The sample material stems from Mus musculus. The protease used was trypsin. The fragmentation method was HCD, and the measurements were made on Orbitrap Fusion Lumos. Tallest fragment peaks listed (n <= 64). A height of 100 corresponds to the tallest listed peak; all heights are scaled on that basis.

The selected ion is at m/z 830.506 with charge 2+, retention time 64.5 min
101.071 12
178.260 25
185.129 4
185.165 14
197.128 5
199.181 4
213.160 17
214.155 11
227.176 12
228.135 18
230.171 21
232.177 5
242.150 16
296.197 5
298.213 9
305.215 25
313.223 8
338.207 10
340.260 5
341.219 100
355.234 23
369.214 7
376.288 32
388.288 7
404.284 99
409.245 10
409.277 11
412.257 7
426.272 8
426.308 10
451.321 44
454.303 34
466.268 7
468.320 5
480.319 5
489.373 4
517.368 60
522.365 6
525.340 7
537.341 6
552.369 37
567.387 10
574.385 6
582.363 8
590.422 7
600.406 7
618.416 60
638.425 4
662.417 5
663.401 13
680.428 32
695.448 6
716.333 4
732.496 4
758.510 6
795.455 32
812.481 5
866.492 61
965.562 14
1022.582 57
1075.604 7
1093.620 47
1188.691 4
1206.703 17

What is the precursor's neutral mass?
Multiplying (m/z − 1.00728) by 2 gives a neutral mass of 1658.997 Da.

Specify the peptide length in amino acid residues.
It has 13 residues.

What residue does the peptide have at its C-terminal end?
Lysine (K)

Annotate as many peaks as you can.
y1 +K[+304.2071] (451.321), y2 +T (552.369), y3 +Q (680.428), y4 +D (795.455), y5 +A (866.492), y6 +V (965.562), y7 +G (1022.582), y8 +A (1093.620), y9 +L (1206.703), b2 +IV (213.160), b3 +Q (341.219), b4 +L (454.303), b5 +L (567.387), b6 +A (638.425), b7 +G (695.448), y3-H2O (662.417), y3-NH3 (663.401), y8-H2O (1075.604), y9-H2O (1188.691), a2 (185.165), a3 (313.223), a4 (426.308), internal-LA (185.129), internal-LL-CO (199.181), internal-QL-CO (214.155), internal-LL (227.176), internal-VQ (228.135), internal-QL (242.150), internal-LLA (298.213), internal-QLL (355.234), internal-QLLA (426.272), imm. Q (101.071), intact tag (305.215)

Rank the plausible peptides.
IVQLLAGVADQTK[+304.2071]
Certainty: 99%

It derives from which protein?
Electrogenic aspartate/glutamate antiporter SLC25A12, mitochondrial (Slc25a12, Q8BH59), residues 56 to 68.